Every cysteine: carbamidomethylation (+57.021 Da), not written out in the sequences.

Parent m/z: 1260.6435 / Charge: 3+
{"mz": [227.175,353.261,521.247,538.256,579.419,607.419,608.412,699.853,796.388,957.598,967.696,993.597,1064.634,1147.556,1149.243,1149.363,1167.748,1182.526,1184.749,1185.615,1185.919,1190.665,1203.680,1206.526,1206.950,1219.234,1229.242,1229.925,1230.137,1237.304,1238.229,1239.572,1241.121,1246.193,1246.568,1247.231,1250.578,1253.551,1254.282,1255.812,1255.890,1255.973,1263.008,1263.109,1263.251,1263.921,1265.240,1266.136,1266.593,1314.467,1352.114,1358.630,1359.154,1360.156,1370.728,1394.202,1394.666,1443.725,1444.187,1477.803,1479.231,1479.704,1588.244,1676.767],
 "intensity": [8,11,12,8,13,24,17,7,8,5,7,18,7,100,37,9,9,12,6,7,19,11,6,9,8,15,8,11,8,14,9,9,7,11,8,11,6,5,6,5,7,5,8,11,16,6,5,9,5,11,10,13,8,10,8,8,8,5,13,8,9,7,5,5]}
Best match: ILIPGISEAVAPVTEEELELYDKIDFDLEEYAR
ID confidence: 0.90
Also possible: none
Molecular formula: C172H267N37O58; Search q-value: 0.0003; Observed mass: 3778.909 Da
Explained peaks: 227.175 b2; 538.256 y4; 579.419 a6; 607.419 b6; 699.853 y11^2; 993.597 b10; 1064.634 b11; 1147.556 y30^3; 1253.551 y10-17; 1358.630 y22^2; 1443.725 y24^2; 1479.231 y25^2; 1676.767 y13

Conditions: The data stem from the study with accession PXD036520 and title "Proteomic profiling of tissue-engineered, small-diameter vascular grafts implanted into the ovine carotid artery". The sample under study is from Ovis aries. Proteolytic enzyme: trypsin. Instrument used: timsTOF Pro.